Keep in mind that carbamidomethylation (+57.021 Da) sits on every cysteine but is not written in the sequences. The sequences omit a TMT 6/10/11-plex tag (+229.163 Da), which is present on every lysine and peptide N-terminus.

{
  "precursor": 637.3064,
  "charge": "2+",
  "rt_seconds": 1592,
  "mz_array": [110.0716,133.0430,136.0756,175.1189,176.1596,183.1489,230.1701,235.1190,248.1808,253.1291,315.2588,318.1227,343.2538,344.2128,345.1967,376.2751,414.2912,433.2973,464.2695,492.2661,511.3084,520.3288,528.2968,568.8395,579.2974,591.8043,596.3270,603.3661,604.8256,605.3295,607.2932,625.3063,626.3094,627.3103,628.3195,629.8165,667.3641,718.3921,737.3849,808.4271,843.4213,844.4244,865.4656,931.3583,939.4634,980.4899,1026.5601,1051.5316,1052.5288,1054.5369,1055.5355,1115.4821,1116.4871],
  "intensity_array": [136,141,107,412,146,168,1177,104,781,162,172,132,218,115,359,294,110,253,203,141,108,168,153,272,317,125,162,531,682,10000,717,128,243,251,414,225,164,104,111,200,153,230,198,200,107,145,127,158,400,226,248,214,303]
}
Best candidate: LAYCAMCR
Match probability: 85%
Other contenders: none close
Formula: C50[13C]4H89N14[15N]O14S3; Monoisotopic mass: 1272.5980 Da; Precursor error: +0.2 ppm; Explained intensity: 13%; Observed mass: 1272.598 Da; Peptide ends: one end was not made by the enzyme; Stretches of unproven order: Y3-C4
Labelled peaks: 175.1189 y1+, 931.3583 y7+, 343.2538 b1+, 414.2912 b2+, 737.3849 b4+, 808.4271 b5+, 939.4634 b6+, 318.1227 y2-NH3+, 315.2588 a1+, 133.0430 imm. C(cam), 136.0756 imm. Y, 230.1701 whole tag

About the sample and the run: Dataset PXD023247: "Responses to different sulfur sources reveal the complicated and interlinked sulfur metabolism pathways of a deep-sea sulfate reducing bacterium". Species: Oceanidesulfovibrio marinus. Enzyme used for proteolysis: trypsin. Measured on Q Exactive Plus (HCD).